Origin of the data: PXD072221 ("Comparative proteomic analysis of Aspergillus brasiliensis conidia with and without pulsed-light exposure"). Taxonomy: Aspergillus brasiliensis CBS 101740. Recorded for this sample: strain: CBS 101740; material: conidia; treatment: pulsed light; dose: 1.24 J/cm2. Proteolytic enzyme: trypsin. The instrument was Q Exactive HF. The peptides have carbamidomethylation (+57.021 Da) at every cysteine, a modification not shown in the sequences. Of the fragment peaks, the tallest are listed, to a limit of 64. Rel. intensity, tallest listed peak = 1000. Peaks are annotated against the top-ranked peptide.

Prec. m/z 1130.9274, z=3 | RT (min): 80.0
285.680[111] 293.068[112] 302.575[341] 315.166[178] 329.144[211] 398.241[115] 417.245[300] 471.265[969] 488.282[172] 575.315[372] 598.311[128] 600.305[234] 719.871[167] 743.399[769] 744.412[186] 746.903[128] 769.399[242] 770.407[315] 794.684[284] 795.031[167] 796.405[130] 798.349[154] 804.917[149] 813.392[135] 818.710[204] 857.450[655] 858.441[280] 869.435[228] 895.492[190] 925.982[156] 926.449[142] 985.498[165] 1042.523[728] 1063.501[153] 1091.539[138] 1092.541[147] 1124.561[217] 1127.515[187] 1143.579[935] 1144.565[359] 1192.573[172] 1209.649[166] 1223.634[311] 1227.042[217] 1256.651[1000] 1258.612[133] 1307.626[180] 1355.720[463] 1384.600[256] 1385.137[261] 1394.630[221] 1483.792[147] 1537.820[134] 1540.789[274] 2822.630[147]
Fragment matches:
- y_5, 417.25
- y_6, 488.28
- y_7, 575.32
- y_9, 743.40
- y_10, 857.45
- y_11, 985.50
- y_12, 1042.52
- y_13, 1143.58
- y_14, 1256.65
- y_15, 1355.72
- y_17, 1483.79
- y_18, 1540.79
- b_3, 329.14
- b_7, 798.35
- b_8, 926.45
- b_10, 1124.56
- b_11, 1223.63
- b_13++, 719.87
- b_14, 1537.82
- b_14++, 769.40
- b_15++, 804.92
- b_16++, 869.44
- b_17++, 925.98
- y_6-NH3, 471.27
- y_8-NH3++, 315.17
- b_15-NH3++, 796.41
First choice: AEQPWGEKVVVSQVAELGGAVITGQNPASAGGVGK (prob. 99%)
Chemical formula: C148H240N42O49 | Calculated monoisotopic mass: 3389.7579 Da | Share of listed intensity explained: 62% | Bond coverage: 21 of 34 | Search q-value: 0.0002 | Species: Aspergillus brasiliensis